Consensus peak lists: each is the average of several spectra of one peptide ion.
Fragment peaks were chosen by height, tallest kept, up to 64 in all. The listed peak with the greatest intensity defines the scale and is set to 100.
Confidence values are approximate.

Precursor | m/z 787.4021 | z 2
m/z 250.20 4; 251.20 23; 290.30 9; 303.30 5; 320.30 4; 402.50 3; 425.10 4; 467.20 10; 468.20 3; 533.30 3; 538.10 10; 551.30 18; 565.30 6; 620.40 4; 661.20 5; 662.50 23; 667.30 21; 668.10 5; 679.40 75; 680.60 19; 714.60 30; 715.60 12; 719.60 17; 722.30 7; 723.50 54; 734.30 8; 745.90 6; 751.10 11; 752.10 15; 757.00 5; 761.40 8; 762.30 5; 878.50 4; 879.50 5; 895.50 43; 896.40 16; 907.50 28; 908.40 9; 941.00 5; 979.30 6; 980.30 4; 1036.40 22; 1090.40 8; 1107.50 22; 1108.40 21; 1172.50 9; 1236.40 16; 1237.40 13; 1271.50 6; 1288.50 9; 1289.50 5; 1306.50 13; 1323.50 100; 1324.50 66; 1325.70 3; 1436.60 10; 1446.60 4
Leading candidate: HLSEAEIDNYVRK
Reliability: 99%
Mods: none
Backbone bonds with an ion: 11 of 12
Protein match: 7-methyl-GTP pyrophosphatase (yceF, P0A729)
Protein's organism: Escherichia coli
Peak identities: [(1323.50, "y11"), (679.40, "y5"), (1324.50, "y11+i"), (895.50, "b8"), (714.60, "b12^2"), (907.50, "y7"), (251.20, "b2"), (662.50, "y11^2"), (1107.50, "y9"), (1036.40, "y8"), (667.30, "b6"), (680.60, "y5+i"), (896.40, "b8+i"), (1236.40, "y10"), (1306.50, "y11-NH3"), (1237.40, "y10+i"), (467.20, "b4"), (538.10, "b5"), (1436.60, "y12"), (908.40, "y7+i"), (1172.50, "b10"), (1090.40, "y9-NH3"), (565.30, "y4"), (1271.50, "b11"), (303.30, "y2"), (320.30, "b3-H2O"), (468.20, "b4+i"), (402.50, "y3")]

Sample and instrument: The sample was sourced from Escherichia coli. Dissociation method: CID. Fragments were measured at unit resolution, so match them within 0.5 m/z.